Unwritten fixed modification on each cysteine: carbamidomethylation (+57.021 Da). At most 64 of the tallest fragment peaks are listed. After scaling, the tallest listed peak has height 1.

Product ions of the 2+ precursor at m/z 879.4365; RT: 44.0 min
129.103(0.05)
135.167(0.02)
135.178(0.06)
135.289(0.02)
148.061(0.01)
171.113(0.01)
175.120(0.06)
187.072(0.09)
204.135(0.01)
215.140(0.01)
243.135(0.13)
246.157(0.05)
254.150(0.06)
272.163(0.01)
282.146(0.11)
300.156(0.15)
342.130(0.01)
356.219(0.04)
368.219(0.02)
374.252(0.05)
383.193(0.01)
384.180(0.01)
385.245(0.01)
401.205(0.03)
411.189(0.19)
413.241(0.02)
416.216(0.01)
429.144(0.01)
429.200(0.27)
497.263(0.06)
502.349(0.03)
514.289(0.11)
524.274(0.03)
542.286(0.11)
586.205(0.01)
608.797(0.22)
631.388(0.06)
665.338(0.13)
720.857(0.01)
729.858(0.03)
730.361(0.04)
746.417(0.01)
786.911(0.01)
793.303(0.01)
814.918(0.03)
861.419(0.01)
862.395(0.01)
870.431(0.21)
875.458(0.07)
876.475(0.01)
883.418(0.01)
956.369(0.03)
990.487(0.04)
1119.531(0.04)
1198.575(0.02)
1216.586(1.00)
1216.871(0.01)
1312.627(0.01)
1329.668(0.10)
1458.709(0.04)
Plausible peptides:
- EGLELPEDEDEKKAR (99%)
Modifications: none | Error: +6.0 ppm | Share of listed intensity explained: 88% | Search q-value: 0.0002 | Observed mass: 1756.858 Da
Ions assigned:
  175.120 y1+
  246.157 y2+
  374.252 y3+
  502.349 y4+
  631.388 y5+
  746.417 y6+
  875.458 y7+
  990.487 y8+
  1119.531 y9+
  1216.586 y10+
  608.797 y10++
  1329.668 y11+
  665.338 y11++
  1458.709 y12+
  729.858 y12++
  814.918 y14++
  187.072 b2+
  300.156 b3+
  429.200 b4+
  542.286 b5+
  1198.575 y10-H2O+
  720.857 y12-H2O++
  282.146 b3-H2O+
  411.189 b4-H2O+
  524.274 b5-H2O+
  272.163 a3+
  401.205 a4+
  514.289 a5+
  870.431 parent-H2O++
  171.113 int GL
  215.140 int LE-CO
  243.135 int LE
  342.130 int PED
  356.219 int LEL
  413.241 int GLEL
  586.205 int PEDED
  730.361 y12++ isotope

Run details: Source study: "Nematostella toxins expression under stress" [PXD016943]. In terms of species, the sample is from Nematostella vectensis. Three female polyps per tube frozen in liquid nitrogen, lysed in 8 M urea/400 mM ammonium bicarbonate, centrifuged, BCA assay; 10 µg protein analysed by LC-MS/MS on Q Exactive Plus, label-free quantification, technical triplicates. Experimental condition: material: whole polyps (3 females pooled); strain: North Carolina population; treatment: control (20 °C, normal conditions). enzyme=trypsin. The method of fragmentation was HCD.